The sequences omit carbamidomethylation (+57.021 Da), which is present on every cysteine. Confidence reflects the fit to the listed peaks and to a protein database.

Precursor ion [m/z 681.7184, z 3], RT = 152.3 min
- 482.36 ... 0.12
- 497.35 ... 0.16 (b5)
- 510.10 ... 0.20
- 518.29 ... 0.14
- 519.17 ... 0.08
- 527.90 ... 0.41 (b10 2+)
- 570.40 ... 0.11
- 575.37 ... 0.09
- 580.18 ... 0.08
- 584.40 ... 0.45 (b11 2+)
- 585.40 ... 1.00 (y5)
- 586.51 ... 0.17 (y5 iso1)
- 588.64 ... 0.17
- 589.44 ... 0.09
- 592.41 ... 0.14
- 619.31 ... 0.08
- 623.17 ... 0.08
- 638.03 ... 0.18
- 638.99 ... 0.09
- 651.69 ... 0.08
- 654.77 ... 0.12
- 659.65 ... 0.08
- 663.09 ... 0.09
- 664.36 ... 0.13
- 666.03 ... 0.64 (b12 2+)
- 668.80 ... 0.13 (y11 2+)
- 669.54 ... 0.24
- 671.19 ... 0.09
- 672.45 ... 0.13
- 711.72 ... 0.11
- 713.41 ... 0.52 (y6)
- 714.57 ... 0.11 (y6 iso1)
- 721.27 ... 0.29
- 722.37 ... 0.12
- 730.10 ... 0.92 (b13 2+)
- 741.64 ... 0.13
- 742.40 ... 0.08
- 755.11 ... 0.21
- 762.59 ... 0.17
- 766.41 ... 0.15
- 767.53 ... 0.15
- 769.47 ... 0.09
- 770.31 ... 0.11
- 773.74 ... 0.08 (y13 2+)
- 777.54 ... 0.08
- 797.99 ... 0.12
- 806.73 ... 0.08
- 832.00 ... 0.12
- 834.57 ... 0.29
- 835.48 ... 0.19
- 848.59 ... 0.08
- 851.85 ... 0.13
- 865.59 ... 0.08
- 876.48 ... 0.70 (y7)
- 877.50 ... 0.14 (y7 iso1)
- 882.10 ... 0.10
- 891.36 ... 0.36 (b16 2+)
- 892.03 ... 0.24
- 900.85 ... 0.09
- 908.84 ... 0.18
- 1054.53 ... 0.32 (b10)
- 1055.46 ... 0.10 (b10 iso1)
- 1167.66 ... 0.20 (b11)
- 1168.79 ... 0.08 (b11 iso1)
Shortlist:
* RGVLAPLTMDIYQPILSR 99%
Elemental formula: C92H155N25O25S
Error: -0.6 ppm
Matched intensity: 52%
Bonds covered: 7 of 17
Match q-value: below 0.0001

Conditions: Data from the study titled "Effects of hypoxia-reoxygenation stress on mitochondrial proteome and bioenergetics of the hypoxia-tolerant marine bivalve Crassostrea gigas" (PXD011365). This sample is of Magallana gigas origin. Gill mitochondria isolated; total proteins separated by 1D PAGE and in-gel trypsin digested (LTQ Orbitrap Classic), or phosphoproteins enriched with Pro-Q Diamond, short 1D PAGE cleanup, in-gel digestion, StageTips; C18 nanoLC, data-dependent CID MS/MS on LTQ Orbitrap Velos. Conditions of this sample: material: gill mitochondria; extract: phosphoprotein-enriched mitochondrial proteins. Digestion enzyme: trypsin. MS/MS fragmentation: CID. The fragment scans are low resolution (about ±0.5 m/z).